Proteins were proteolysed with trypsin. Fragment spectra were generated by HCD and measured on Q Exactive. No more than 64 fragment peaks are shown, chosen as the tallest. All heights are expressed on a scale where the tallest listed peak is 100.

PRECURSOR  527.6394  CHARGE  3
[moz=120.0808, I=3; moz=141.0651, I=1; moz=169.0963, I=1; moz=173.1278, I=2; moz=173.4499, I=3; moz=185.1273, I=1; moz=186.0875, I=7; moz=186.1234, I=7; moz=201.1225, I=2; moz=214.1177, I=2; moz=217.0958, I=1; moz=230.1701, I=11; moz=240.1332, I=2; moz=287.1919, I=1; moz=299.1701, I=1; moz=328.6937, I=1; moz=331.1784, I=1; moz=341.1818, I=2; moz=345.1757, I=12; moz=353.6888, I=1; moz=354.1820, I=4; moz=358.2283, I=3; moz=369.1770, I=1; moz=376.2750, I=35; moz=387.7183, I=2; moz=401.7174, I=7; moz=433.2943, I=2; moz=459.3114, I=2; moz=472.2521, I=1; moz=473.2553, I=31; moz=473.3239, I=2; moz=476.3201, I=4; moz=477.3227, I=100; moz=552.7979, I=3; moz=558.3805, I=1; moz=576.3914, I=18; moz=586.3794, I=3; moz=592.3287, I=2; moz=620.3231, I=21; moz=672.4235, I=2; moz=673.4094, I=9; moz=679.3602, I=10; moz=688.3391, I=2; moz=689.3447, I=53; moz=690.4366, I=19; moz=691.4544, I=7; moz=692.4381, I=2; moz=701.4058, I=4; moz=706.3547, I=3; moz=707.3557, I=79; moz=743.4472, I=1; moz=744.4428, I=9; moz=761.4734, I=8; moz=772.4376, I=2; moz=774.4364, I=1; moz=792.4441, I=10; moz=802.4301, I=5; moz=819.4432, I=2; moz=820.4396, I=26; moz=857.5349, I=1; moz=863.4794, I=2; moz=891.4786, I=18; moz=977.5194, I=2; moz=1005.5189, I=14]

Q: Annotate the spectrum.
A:
  376.2750 y1
  477.3227 y2
  576.3914 y3
  690.4366 y4
  761.4734 y5
  287.1919 b1
  358.2283 b2
  473.2553 b3
  620.3231 b4
  707.3557 b5
  820.4396 b6
  891.4786 b7
  1005.5189 b8
  459.3114 y2-H2O
  558.3805 y3-H2O
  672.4235 y4-H2O
  673.4094 y4-NH3
  744.4428 y5-NH3
  857.5349 y6-NH3
  689.3447 b5-H2O
  802.4301 b6-H2O
  592.3287 a4
  679.3602 a5
  792.4441 a6
  863.4794 a7
  977.5194 a8
  173.1278 int(SL-CO)
  185.1273 int(LA)
  186.0875 int(AN)
  186.1234 int(NV-CO)
  201.1225 int(SL)
  214.1177 int(NV)
  299.1701 int(LAN)
  120.0808 Imm-F
  230.1701 tag ion

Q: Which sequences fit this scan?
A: (+229.16)-GADFSLANVTK(+229.16) - 99%

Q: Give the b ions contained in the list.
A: b1, b2, b3, b4, b5, b6, b7 and b8.

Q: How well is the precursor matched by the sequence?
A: Theoretical m/z 527.6398; mass error -0.7 ppm.

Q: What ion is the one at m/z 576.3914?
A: Peak m/z 576.3914 -> y3: the last 3 residues (VTK), charge 1+.